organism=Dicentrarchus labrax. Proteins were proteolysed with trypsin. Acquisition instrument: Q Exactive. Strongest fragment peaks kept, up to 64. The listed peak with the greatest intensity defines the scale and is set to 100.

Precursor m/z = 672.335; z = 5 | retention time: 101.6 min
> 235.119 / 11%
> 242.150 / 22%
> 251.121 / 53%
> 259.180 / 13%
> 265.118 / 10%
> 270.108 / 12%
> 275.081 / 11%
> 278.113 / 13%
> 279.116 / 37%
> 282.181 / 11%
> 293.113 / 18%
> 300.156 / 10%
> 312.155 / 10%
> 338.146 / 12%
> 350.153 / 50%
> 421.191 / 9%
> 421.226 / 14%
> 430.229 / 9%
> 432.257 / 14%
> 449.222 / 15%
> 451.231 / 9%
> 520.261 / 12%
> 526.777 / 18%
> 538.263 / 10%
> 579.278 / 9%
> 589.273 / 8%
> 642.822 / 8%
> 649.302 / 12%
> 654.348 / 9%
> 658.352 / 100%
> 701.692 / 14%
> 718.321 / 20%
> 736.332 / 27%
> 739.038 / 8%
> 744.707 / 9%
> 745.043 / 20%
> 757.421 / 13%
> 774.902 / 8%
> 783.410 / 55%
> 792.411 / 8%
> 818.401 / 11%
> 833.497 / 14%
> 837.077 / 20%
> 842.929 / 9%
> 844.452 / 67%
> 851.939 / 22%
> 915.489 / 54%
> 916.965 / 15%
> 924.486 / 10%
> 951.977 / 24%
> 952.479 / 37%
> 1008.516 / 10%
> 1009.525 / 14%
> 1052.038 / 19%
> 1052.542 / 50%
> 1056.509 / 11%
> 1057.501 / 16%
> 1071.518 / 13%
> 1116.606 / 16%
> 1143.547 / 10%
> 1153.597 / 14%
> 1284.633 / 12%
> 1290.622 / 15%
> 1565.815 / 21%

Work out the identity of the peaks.
658.352,y_5
844.452,y_7
783.410,y_14++
915.489,y_8
251.121,a_2
350.153,b_3
1052.542,y_9
952.479,y_17++ isotope
279.116,b_2
736.332,b_7
951.977,y_17++
242.150,int. AVA
851.939,y_15++
1565.815,y_14
837.077,y_23+++
745.043,y_20+++ isotope
718.321,b_7-H2O
1052.038,y_19++
526.777,y_9++
293.113,int. YE
449.222,b_4
432.257,y_3
1153.597,y_10
701.692,y_19+++
421.226,a_4
278.113,int. GGY
757.421,y_6
520.261,b_5
649.302,b_6
338.146,int. AEH
1284.633,y_11
282.181,int. PAI
235.119,int. HP
300.156,int. VAE
265.118,int. YE-CO
1008.516,y_18++
451.231,int. LAEH
842.929,y_15-H2O++
744.707,y_20+++
642.822,y_11++
774.902,y_14-NH3++

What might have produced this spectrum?
#1 MFAVAESLGGYESLAEHPAIMTHASVPEKER (0.90)

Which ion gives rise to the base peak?
The peak at m/z 658.352 is y_5: the last 5 residues (PEKER), charge 1+.